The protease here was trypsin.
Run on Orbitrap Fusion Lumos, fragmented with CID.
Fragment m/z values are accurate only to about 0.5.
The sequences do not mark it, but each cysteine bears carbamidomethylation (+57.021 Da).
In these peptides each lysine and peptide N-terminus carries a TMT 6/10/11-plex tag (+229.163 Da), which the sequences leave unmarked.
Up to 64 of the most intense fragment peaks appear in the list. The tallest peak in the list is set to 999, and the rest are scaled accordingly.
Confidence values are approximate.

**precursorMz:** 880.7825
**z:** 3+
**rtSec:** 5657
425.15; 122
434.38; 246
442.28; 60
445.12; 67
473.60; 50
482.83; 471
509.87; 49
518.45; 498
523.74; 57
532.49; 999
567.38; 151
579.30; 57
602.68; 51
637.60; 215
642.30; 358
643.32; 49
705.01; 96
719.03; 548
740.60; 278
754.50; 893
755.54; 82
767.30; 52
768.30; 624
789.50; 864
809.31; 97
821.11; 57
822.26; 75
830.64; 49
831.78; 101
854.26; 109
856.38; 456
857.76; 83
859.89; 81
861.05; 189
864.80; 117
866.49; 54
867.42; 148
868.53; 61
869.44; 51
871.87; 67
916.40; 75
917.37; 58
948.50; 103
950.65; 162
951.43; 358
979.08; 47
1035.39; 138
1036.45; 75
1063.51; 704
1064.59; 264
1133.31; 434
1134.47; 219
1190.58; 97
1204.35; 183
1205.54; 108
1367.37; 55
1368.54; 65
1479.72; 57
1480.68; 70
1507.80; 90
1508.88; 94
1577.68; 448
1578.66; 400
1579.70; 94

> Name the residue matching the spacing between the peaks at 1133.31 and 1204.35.
Subtraction gives 71.04, which matches the residue mass of alanine (A) (71.04).

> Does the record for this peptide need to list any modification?
Yes. Modification entry: phosphorylation on S16.

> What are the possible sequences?
VLHSSNPVPLYAPNLS[Phospho]PPADSR
Posterior probability: 99%

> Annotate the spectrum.
642.30 = y6, 809.31 = y7, 1133.31 = y10, 567.38 = y10 2+, 1204.35 = y11, 602.68 = y11 2+, 1480.68 = y13, 1577.68 = y14, 789.50 = y14 2+, 442.28 = b2, 579.30 = b3, 867.42 = b6, 434.38 = b6 2+, 482.83 = b7 2+, 1063.51 = b8, 532.49 = b8 2+, 637.60 = b10 2+, 719.03 = b11 2+, 1507.80 = b12, 754.50 = b12 2+, 859.89 = b14 2+, 916.40 = b15 2+, 1190.58 = b20 2+, 1035.39 = y10-H3PO4, 1479.72 = y14-H3PO4, 979.08 = y18-H2O 2+, 951.43 = b16-H3PO4 2+, 518.45 = y10-H3PO4 2+ or y9 2+, 740.60 = y14-H3PO4 2+ or y13 2+, 643.32 = y6 13C, 868.53 = b6 13C, 1064.59 = b8 13C, 1134.47 = y10 13C, 1205.54 = y11 13C, 1508.88 = b12 13C, 1578.66 = y14 13C

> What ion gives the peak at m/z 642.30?
m/z 642.30 is due to y6, that is, the last 6 residues (PPADSR), charge 1+.